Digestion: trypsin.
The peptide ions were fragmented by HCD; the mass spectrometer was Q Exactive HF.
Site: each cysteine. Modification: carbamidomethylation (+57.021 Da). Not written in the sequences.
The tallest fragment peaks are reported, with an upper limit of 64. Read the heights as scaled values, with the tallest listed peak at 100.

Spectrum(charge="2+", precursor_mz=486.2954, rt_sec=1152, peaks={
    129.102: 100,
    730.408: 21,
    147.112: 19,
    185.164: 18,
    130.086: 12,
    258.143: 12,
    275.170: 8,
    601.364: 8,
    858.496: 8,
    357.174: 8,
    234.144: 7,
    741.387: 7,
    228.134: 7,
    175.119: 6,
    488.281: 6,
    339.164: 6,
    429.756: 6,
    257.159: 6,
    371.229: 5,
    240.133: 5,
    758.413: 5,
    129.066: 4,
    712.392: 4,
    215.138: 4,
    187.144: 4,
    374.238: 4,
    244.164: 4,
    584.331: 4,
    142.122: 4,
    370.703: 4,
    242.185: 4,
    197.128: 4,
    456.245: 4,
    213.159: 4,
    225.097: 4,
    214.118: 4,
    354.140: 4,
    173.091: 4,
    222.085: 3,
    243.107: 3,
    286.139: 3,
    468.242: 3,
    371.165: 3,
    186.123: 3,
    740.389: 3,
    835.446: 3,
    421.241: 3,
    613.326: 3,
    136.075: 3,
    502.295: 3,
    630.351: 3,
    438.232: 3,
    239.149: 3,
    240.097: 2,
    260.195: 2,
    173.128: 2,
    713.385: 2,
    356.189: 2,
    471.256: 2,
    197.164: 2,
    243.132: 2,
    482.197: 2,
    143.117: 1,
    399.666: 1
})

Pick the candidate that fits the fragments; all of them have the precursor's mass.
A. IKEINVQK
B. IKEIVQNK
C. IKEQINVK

Choice A, IKEINVQK.

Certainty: confident, 99%
Peaks accounted for:
  147.112 y1
  275.170 y2
  374.238 y3
  488.281 y4
  601.364 y5
  730.408 y6
  858.496 y7
  429.756 y7^2
  242.185 b2
  371.229 b3
  129.102 y1-H2O
  130.086 y1-NH3
  257.159 y2-H2O
  258.143 y2-NH3
  471.256 y4-NH3
  712.392 y6-H2O
  713.385 y6-NH3
  421.241 y7-NH3^2
  234.144 b4-NH3^2
  339.164 internal-EIN-H2O
  357.174 internal-EIN
  456.245 internal-EINV